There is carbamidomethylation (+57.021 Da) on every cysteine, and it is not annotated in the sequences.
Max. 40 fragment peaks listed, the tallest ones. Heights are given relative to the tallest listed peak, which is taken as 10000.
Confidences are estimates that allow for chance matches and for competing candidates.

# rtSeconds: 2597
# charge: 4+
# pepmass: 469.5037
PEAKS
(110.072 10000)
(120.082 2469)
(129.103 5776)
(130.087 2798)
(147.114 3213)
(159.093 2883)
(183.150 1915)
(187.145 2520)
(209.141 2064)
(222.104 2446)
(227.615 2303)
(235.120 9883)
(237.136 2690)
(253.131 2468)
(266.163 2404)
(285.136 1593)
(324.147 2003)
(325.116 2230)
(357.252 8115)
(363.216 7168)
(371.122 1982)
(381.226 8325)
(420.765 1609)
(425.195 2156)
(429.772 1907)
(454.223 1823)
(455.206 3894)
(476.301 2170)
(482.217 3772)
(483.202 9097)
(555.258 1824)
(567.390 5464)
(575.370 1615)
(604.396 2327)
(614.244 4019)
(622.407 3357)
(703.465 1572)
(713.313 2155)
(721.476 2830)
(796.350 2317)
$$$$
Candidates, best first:
* QSFHMVTWHVLKPHK, 0.90
Mods: none; Chemical formula: C88H131N25O19S; Theoretical neutral mass: 1873.9774 Da; Mass error: +4.4 ppm; Matched intensity: 67%; Bond coverage: 5 of 14; Protein match: Zinc finger protein 394 (ZNF394, Q53GI3); Neutral mass: 1873.986 Da; Residues the ladder does not order: Q1-W8, L11-K12, P13-H14
Assigned peaks:
110.072	Imm-H
235.120	internal-PH
483.202	b4-NH3+
381.226	y3+
363.216	y3-H2O+
129.103	y1-H2O+
614.244	b5-NH3+
482.217	b4-H2O+
622.407	y5+
147.114	y1+
159.093	Imm-W
721.476	y6+
130.087	y1-NH3+
237.136	internal-HV
120.082	Imm-F
266.163	y2-H2O+
476.301	internal-LKPH
425.195	internal-TWH
713.313	b6-NH3+
209.141	internal-HV-CO
324.147	internal-WH
429.772	y7++
285.136	internal-FH

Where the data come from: The sample material stems from Homo sapiens. The enzyme used for digestion was trypsin. Ion dissociation was performed by HCD.